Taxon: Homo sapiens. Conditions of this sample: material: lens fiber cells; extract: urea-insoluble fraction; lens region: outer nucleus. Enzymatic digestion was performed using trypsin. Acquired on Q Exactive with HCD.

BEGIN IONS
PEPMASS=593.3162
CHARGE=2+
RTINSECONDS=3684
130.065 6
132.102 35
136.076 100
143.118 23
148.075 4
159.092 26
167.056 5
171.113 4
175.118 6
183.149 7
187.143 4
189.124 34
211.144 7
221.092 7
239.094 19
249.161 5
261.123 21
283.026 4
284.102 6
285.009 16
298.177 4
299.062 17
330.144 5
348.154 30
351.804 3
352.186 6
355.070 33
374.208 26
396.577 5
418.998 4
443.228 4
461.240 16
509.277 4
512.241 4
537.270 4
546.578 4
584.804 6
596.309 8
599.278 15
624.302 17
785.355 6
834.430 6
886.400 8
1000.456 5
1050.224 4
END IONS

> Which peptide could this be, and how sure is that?
- SPYLYPLYGL 99%

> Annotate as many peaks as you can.
132.102 [y1+], 136.076 [imm Y], 171.113 [y2-H2O+], 183.149 [int PL-CO], 189.124 [y2+], 211.144 [int PL], 221.092 [int YG], 261.123 [int PY], 330.144 [b3-H2O+], 348.154 [b3+], 352.186 [y3+], 374.208 [int PYL], 443.228 [b4-H2O+], 461.240 [b4+], 537.270 [int PYLY], 584.804 [prec-NH3++], 596.309 [a5+], 624.302 [b5+], 834.430 [b7+]